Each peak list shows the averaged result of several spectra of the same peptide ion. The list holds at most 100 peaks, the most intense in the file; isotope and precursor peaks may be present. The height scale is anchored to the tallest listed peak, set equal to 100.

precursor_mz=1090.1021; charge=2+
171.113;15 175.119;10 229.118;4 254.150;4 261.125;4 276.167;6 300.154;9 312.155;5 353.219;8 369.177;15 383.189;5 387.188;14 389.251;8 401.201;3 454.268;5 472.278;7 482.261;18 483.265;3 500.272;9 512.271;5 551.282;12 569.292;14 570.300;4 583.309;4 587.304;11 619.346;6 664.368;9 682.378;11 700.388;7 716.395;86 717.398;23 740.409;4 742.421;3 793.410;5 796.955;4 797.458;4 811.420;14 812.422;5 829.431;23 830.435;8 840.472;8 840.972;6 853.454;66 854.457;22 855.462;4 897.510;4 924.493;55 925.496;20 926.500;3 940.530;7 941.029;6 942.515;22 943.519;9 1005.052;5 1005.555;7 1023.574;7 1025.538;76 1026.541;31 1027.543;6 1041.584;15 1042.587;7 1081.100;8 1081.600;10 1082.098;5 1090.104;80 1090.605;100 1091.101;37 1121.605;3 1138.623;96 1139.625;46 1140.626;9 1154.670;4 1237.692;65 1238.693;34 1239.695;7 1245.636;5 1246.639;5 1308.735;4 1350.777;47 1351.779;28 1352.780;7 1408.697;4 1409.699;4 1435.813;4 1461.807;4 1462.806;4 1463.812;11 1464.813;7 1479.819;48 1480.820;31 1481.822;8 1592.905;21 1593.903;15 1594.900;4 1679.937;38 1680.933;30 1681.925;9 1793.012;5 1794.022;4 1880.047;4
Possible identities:
- AVESLSLELVLTAHPTEITR: 99%
Intensity explained: 94%
Backbone bonds with an ion: 17 of 19
Protein's organism: Escherichia coli
Marked peaks: 171.11 b2, 175.12 y1, 229.12 internal VE, 276.17 y2, 300.15 b3, 369.18 b4-H2O, 387.19 b4, 389.25 y3, 472.28 a5, 482.26 b5-H2O, 483.27 b5-H2O isotope, 500.27 b5, 569.29 b6-H2O, 570.30 b6-H2O isotope, 587.30 b6, 619.35 y5, 682.38 b7-H2O, 700.39 b7, 716.40 y6, 717.40 y6 isotope, 740.41 y13++, 796.96 y14++, 797.46 y14++ isotope, 811.42 b8-H2O, 812.42 b8-H2O isotope, 829.43 b8, 830.44 b8 isotope, 840.47 y15++, 840.97 y15++ isotope, 853.45 y7, 854.46 y7 isotope, 855.46 y7 2nd isotope, 924.49 y8, 925.50 y8 isotope, 926.50 y8 2nd isotope, 940.53 y17++, 941.03 y17++ isotope, 942.52 b9, 943.52 b9 isotope, 1005.05 y18++, 1005.56 y18++ isotope, 1023.57 b10-H2O, 1025.54 y9, 1026.54 y9 isotope, 1027.54 y9 2nd isotope, 1041.58 b10, 1042.59 b10 isotope, 1081.10 parent-H2O++, 1081.60 parent-H2O++ isotope, 1082.10 parent-H2O++ 2nd isotope, 1090.10 parent++, 1090.61 parent++ isotope, 1091.10 parent++ 2nd isotope, 1121.61 y10-NH3, 1138.62 y10, 1139.63 y10 isotope, 1140.63 y10 2nd isotope, 1154.67 b11, 1237.69 y11, 1238.69 y11 isotope, 1239.70 y11 2nd isotope, 1308.74 b13-H2O, 1350.78 y12, 1351.78 y12 isotope, 1352.78 y12 2nd isotope, 1435.81 a14, 1461.81 y13-H2O, 1462.81 y13-H2O isotope, 1463.81 b14, 1464.81 b14 isotope, 1479.82 y13, 1480.82 y13 isotope, 1481.82 y13 2nd isotope, 1592.91 y14, 1593.90 y14 isotope, 1594.90 y14 2nd isotope, 1679.94 y15, 1680.93 y15 isotope, 1681.93 y15 2nd isotope, 1793.01 y16, 1794.02 y16 isotope, 1880.05 y17

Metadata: The sample was obtained from Escherichia coli. Ion dissociation was performed by HCD.